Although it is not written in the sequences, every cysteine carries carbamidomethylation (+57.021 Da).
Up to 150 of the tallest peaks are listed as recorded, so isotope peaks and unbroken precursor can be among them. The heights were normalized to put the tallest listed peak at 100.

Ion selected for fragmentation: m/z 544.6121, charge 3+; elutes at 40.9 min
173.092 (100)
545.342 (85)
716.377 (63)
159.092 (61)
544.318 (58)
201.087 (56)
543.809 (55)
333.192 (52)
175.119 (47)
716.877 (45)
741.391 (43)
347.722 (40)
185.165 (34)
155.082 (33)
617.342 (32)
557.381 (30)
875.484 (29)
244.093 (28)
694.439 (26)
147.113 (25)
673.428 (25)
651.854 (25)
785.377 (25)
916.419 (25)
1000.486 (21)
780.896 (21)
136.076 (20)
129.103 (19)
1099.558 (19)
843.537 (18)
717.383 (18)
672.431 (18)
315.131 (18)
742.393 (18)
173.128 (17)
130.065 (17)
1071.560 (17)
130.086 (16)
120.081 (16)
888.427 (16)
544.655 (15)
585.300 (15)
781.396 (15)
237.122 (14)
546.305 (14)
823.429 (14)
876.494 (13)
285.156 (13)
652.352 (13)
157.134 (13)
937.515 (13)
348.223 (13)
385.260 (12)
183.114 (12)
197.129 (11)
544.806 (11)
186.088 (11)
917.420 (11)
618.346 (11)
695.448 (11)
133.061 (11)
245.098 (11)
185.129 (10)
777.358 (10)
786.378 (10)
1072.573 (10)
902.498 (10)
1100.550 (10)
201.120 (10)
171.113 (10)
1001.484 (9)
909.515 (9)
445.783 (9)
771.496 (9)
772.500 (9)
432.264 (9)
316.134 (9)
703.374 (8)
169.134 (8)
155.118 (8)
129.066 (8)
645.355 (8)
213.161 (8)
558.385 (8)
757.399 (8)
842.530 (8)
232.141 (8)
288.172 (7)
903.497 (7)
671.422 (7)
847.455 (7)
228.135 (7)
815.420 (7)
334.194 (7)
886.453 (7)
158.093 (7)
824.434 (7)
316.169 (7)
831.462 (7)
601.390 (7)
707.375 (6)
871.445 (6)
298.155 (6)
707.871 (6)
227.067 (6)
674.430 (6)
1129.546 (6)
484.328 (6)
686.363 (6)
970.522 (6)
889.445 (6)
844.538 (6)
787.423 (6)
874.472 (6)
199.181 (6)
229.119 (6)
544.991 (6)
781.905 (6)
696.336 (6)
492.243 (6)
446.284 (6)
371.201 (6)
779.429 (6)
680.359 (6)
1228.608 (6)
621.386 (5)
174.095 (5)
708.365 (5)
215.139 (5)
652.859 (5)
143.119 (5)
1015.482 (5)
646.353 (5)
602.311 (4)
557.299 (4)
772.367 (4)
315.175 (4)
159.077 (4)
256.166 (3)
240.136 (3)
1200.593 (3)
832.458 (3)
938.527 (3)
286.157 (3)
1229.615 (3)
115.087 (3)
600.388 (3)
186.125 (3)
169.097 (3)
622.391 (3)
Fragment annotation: 129.103: y1-18; 130.086: y1-17; 147.113: y1; 159.092: immonium W; 173.092: a2; 174.095: a2 isotope; 201.087: b2; 285.156: VAN internal; 286.157: VAN internal isotope; 316.169: y2-17; 333.192: y2; 334.194: y2 isotope; 432.264: y3; 546.305: y4; 585.300: b5; 617.342: y5; 618.346: y5 isotope; 651.854: y11^2+; 652.352: y11^2+ isotope; 652.859: y11^2+ 2nd isotope; 707.375: y12-18^2+; 707.871: y12-18^2+ isotope; 716.377: y12^2+; 716.877: y12^2+ isotope; 717.383: y12^2+ 2nd isotope; 780.896: y13^2+; 781.396: y13^2+ isotope; 785.377: b7; 786.378: b7 isotope; 847.455: y7; 888.427: a8; 916.419: b8; 917.420: b8 isotope; 1015.482: b9
Candidate: AEEVRAEMVANVWK (99%)
PTMs: none | Formula: C71H114N20O22S | Theoretical neutral mass: 1630.8137 Da | Error: +0.5 ppm | Intensity explained: 35% | Bonds covered: 11 of 13 | From protein: Biotin carboxyl carrier protein (FRAAL6005, Q0RD44) | Position in protein: 2-15 | Precursor neutral mass: 1630.814 Da | Stretches of unproven order: V4-R5, A6-E7
Likely interfering peptide: LRLENDPVHGLVLR/3 at m/z 544.32, with 175.119: y1; 557.381: y5; 694.439: y6; 741.391: b6; 937.515: b8

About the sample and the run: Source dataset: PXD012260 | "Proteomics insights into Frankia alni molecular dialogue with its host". Sample species: Frankia alni ACN14a. Conditions of this sample: strain: ACN14a. The peptides result from digestion with trypsin. Instrument for these spectra: Q Exactive.